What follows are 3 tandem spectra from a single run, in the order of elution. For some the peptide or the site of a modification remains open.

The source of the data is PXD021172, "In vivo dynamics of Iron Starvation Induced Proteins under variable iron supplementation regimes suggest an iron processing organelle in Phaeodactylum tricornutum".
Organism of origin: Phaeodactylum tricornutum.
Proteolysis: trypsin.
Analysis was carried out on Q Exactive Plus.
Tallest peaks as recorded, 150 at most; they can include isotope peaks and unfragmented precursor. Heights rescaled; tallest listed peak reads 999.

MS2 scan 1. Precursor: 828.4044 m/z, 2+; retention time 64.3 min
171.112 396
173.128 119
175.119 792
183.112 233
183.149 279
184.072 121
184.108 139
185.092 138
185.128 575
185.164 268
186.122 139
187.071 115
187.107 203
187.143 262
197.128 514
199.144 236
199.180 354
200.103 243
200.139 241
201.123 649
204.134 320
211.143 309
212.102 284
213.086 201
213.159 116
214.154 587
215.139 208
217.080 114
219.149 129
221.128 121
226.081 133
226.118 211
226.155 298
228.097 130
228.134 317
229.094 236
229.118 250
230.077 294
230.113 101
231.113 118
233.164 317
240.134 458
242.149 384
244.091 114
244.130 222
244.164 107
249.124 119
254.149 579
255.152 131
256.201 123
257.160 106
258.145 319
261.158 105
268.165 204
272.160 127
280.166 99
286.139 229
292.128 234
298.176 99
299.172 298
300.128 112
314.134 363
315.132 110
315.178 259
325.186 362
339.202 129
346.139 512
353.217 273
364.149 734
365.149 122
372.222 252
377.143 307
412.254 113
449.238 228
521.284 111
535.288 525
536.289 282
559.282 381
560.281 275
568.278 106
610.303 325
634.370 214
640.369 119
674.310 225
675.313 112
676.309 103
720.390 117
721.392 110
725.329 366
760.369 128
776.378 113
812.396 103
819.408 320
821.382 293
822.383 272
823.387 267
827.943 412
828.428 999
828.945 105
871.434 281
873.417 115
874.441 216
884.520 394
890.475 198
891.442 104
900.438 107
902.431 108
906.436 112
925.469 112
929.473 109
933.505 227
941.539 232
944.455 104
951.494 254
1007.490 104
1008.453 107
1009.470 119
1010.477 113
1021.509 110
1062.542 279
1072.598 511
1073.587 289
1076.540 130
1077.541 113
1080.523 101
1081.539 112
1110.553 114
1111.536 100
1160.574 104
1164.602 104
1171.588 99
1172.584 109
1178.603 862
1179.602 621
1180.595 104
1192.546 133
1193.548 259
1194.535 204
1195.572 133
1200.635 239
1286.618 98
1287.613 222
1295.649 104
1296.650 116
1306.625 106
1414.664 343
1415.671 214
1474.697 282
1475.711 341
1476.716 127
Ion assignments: 610.303 y5, 725.329 y6 +D, 951.494 y8 +LI, 1171.588 y10 +GY, 1286.618 y11 +D, 1414.664 y13 +GA, 242.149 b2 +QI, 299.172 b3 +G, 821.382 y7-NH3, 214.154 a2, 819.408 prec-H2O++, 822.383 y7-NH3 13C, 823.387 y7-NH3 13C2, 1172.584 y10 13C, 1415.671 y13 13C
Sequence: QIGADGYLIDFGC[Carbamidomethyl]VK [0.65]; else IQGADGYLIDFGC[Carbamidomethyl]VK [0.20]
Two adjacent residues could be the other way round.
Neutral mass: 1654.794 Da

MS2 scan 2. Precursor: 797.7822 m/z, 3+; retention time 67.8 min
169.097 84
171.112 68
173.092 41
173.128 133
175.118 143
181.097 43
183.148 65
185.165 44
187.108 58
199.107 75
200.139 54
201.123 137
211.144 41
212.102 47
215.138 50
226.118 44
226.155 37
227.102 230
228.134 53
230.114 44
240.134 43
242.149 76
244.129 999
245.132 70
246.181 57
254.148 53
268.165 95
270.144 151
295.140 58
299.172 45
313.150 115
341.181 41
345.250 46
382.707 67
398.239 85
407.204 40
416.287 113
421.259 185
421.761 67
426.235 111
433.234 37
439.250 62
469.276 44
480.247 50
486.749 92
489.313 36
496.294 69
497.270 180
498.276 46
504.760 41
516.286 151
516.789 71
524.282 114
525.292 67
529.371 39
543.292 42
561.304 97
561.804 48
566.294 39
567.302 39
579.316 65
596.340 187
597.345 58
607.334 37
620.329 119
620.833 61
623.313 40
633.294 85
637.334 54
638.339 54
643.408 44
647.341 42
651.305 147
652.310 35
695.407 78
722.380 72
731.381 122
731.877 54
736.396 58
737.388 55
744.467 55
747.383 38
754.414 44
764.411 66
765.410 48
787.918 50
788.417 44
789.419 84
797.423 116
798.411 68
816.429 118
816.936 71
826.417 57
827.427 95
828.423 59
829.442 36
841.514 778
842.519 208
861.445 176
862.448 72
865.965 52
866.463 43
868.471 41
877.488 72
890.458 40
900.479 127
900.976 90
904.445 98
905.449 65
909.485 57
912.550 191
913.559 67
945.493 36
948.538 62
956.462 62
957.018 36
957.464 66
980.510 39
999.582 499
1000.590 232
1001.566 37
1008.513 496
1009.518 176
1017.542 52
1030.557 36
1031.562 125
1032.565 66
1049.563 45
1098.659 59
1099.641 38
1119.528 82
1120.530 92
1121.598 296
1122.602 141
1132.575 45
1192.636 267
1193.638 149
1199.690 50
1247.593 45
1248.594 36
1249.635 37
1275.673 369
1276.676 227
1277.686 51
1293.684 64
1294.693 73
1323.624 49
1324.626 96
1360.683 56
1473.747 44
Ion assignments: 246.181 y2 +VK, 345.250 y3 +V, 173.128 y3++, 416.287 y4 +A, 529.371 y5 +I, 643.408 y6 +N, 744.467 y7 +T, 841.514 y8 +P, 421.259 y8++, 912.550 y9 +A, 999.582 y10 +S, 1098.659 y11 +V, 1199.690 y12 +T, 651.305 b6, 861.445 b8 +PI, 1008.513 b9 +F, 504.760 b9++, 1121.598 b10 +L, 561.304 b10++, 1192.636 b11 +A, 1293.684 b12 +T, 647.341 b12++, 227.102 b2-H2O, 633.294 b6-H2O, 1275.673 b12-H2O, 865.965 b17-H2O++, 623.313 a6, 169.097 PA internal, 171.112 AV internal, 173.092 AT internal, 181.097 TP-H2O internal, 183.148 PI-CO internal, 187.108 VS internal, 199.107 TP internal, 200.139 NI-CO internal, 201.123 TV internal, 211.144 PI internal, 228.134 NI internal, 270.144 TPA internal, 295.140 PTN-H2O internal, 299.172 NIA internal, 313.150 PTN internal, 398.239 NIAV internal, 407.204 PATH internal, 426.235 PTNI internal, 497.270 PTNIA internal, 596.340 PTNIAV internal, 421.761 y8++ 13C, 498.276 PTNIA internal 13C, 561.804 b10++ 13C, 597.345 PTNIAV internal 13C, 652.310 b6 13C, 842.519 y8 13C, 862.448 b8 13C, 866.463 b17-H2O++ 13C, 913.559 y9 13C, 1000.590 y10 13C, 1009.518 b9 13C, 1122.602 b10 13C, 1193.638 b11 13C, 1276.676 b12-H2O 13C, 1277.686 b12-H2O 13C2, 1294.693 b12 13C
Sequence: [Acetyl]-TTPATHPIFLATVSAPTNIAVVK [0.99]
Molecular formula: C110H179N27O32
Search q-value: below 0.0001
Species: Phaeodactylum tricornutum
Neutral mass: 2390.325 Da
Order not fixed by the main ion series: T1-H6, P7-I8, V22-K23

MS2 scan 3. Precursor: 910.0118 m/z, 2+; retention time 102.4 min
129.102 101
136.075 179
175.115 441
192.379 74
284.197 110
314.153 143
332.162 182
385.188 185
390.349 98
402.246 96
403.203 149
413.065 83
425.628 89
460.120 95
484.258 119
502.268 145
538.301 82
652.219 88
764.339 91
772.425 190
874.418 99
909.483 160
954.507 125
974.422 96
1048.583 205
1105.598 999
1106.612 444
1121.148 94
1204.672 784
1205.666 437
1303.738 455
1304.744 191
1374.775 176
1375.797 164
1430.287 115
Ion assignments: 402.246 y4, 772.425 y7 +IQE, 1048.583 y9 +YL, 1105.598 y10 +G, 1204.672 y11 +V, 1303.738 y12 +V, 1374.775 y13 +A, 332.162 b3 +ISM, 314.153 b3-H2O, 284.197 LAV internal, 403.203 SMLA internal, 136.075 immonium Y, 1205.666 y11 13C, 1304.744 y12 13C
Sequence: ISMLAVVGYLIQEAGVR [0.99]
Molecular formula: C82H139N21O23S
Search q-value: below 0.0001
Species: Phaeodactylum tricornutum
Neutral mass: 1818.009 Da
Order not fixed by the main ion series: I1-M3, Y9-L10, I11-E13, A14-R17